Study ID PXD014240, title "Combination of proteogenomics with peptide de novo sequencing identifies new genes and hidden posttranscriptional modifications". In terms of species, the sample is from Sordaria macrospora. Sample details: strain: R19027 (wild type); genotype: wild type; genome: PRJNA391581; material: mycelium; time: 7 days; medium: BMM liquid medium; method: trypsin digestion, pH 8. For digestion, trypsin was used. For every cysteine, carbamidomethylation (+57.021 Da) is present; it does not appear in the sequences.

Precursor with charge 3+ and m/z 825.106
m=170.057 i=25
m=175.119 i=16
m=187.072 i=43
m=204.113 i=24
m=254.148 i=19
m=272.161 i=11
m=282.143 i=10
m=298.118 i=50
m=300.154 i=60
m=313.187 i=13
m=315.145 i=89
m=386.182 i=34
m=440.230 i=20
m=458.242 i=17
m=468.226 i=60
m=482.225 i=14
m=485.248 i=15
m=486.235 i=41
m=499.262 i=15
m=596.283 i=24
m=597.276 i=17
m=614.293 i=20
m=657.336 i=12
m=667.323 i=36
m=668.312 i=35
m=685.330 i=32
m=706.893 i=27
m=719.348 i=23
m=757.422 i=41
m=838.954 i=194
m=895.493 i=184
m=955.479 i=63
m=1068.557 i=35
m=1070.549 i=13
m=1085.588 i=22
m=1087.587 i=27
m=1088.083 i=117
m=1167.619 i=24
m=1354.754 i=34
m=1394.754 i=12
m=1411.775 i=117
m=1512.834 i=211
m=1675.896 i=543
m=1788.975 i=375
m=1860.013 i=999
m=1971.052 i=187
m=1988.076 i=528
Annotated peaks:
| m/z | ion |
|---|---|
| 175.119 | y1 |
| 187.072 | b2 |
| 272.161 | a3 |
| 282.143 | b3-H2O |
| 300.154 | b3 |
| 313.187 | internal-QAI |
| 315.145 | internal-WQ |
| 386.182 | internal-WQA |
| 458.242 | a4 |
| 468.226 | b4-H2O |
| 485.248 | internal-GIWQ |
| 486.235 | b4 |
| 596.283 | b5-H2O |
| 614.293 | b5 |
| 657.336 | a6 |
| 667.323 | b6-H2O |
| 685.330 | b6 |
| 719.348 | y6 |
| 955.479 | y8-NH3 |
| 1068.557 | y9-NH3 |
| 1085.588 | y9 |
| 1087.587 | y19 2+ |
| 1167.619 | y10-NH3 |
| 1354.754 | y12 |
| 1394.754 | y13-NH3 |
| 1411.775 | y13 |
| 1512.834 | y14 |
| 1675.896 | y15 |
| 1788.975 | y16 |
| 1860.013 | y17 |
| 1971.052 | y18-NH3 |
| 1988.076 | y18 |
Suggested sequence: EGIWQAIYTGGIVLPRPVSTCR (0.99)
PTMs: only the fixed ones | Matched intensity: 82% | Cleavages seen: 12 of 21 | Protein match: Glycylpeptide N-tetradecanoyltransferase (SMACR_07452, A0A8S8ZCQ8) | Location: 319-340 | Taxon: Sordaria macrospora | Neutral mass: 2472.296 Da | Residues the ladder does not order: E1-G2, G11-V13, L14-R16, P17-C21